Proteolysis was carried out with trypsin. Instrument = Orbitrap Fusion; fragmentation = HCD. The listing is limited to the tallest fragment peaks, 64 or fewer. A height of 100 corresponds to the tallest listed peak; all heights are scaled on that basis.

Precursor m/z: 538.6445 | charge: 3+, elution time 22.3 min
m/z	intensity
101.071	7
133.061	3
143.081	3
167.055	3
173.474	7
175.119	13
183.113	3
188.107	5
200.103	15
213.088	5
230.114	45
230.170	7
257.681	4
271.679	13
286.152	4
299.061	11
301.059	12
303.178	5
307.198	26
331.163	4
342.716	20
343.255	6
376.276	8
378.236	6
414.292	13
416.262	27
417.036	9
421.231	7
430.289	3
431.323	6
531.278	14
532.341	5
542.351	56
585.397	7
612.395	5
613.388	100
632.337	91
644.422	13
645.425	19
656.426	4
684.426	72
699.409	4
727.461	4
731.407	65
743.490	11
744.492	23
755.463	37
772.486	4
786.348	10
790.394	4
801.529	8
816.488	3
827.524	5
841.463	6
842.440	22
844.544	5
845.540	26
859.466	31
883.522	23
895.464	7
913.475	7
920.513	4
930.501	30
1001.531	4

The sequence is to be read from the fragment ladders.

The precursor at m/z 538.6445, charge 3+, has a neutral mass of 1612.912 Da.

y ladder (C-terminus first), start = water + proton (19.018):
y1 175.119: +156.101 = R
y2 303.178: +128.059 = Q
y3 416.262: +113.084 = L/I
y5 632.337: +216.075 = a gap consistent with D + T, or E + S
y6 731.407: +99.070 = V
y7 859.466: +128.059 = Q
y8 930.501: +71.035 = A
y9 1001.531: +71.030 = A
Remainder from the last y ion to MH+: 612.39 = unidentified residues

b ladder from the N-terminus, baseline proton = 1.007:
b1 343.255: +342.248 = L/I with the terminal +229.16
b2 414.292: +71.037 = A
b3 542.351: +128.059 = Q
b4 613.388: +71.037 = A
b5 684.426: +71.038 = A
b6 755.463: +71.037 = A
b7 883.522: +128.059 = Q

Combined: [+229.1629]-LAQAAAQV(216.075 Da)LQR. These steps give only the mass of each gap. L = Leu or Ile.

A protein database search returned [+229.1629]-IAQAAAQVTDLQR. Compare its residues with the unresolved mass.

The gap of 216.075 is TD, calculated 216.075.
Its calculated mass is 1612.910 Da, and the precursor gives 1612.912.

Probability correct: 99%
Explained peaks: 101.071 imm Q, 143.081 internal AA, 175.119 y1, 200.103 internal AQ, 230.170 tag ion, 286.152 y2-NH3, 303.178 y2, 343.255 b1, 414.292 b2, 416.262 y3, 421.231 y7-H2O++, 542.351 b3, 585.397 a4, 613.388 b4, 632.337 y5, 656.426 a5, 684.426 b5, 731.407 y6, 755.463 b6, 842.440 y7-NH3, 859.466 y7, 883.522 b7, 913.475 y8-NH3, 930.501 y8, 1001.531 y9